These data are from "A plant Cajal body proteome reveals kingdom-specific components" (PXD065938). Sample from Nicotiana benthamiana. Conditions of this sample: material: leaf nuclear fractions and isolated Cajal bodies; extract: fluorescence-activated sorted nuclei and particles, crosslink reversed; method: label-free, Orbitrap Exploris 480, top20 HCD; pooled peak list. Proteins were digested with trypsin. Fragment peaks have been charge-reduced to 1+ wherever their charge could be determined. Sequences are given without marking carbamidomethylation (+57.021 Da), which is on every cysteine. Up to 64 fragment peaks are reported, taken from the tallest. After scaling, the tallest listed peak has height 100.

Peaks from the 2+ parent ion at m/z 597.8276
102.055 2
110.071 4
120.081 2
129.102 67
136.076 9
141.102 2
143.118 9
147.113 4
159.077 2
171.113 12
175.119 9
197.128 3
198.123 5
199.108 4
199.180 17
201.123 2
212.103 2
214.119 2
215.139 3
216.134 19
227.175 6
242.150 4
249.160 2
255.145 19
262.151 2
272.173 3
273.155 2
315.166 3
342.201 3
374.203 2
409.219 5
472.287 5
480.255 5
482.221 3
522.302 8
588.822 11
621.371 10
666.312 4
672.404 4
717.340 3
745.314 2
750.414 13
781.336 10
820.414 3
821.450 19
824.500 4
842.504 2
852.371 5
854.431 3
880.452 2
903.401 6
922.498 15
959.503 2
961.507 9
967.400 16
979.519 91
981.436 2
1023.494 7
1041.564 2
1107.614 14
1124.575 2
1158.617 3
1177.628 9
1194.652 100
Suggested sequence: SKGTAEVIFSR [near certain]
PTMs: none
Chemical formula: C52H87N15O17
Error: +0.2 ppm
Bond coverage: 10 of 10
Observed mass: 1193.641 Da
Residues whose order the peaks leave open: none
Marked peaks:
1194.652	precursor
979.519	y9
821.450	y7
216.134	b2
255.145	b3-H2O
922.498	y8
1107.614	y10
750.414	y6
588.822	precursor-H2O++
621.371	y5
961.507	y9-H2O
175.119	y1
522.302	y4
409.219	y3
198.123	b2-H2O
199.108	b2-NH3
342.201	int EVI
120.081	F immonium
159.077	int GT
262.151	y2
374.203	b4
273.155	b3
214.119	b5-H2O++
102.055	E immonium